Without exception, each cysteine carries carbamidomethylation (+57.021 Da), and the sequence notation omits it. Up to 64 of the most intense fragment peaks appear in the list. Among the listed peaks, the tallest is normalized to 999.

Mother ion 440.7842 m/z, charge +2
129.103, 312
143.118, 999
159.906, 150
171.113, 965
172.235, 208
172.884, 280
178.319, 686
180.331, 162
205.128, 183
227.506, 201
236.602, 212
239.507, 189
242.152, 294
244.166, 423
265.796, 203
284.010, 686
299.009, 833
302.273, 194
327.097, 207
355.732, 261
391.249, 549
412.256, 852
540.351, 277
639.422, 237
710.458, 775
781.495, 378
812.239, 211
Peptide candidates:
1) VAAVKPAPK (0.99)
PTMs: none; Chemical formula: C41H73N11O10; Share of listed intensity explained: 58%; Species: Xenopus laevis; Measured neutral mass: 879.554 Da
Peak identities: 129.103 [y1-18]; 143.118 [a2]; 171.113 [b2]; 242.152 [b3]; 244.166 [y2]; 355.732 [y7(2+)]; 391.249 [y8(2+)]; 412.256 [y4]; 540.351 [y5]; 639.422 [y6]; 710.458 [y7]; 781.495 [y8]

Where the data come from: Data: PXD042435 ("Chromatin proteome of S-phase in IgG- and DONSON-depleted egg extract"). Sample source (organism): Xenopus laevis. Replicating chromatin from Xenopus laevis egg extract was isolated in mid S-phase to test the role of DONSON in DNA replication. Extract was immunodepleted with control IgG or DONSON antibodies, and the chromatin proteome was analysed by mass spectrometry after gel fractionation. Sample conditions: material: egg extract replicating chromatin; fraction: band 04. The digestion used trypsin. MS/MS acquired on Orbitrap Fusion Lumos.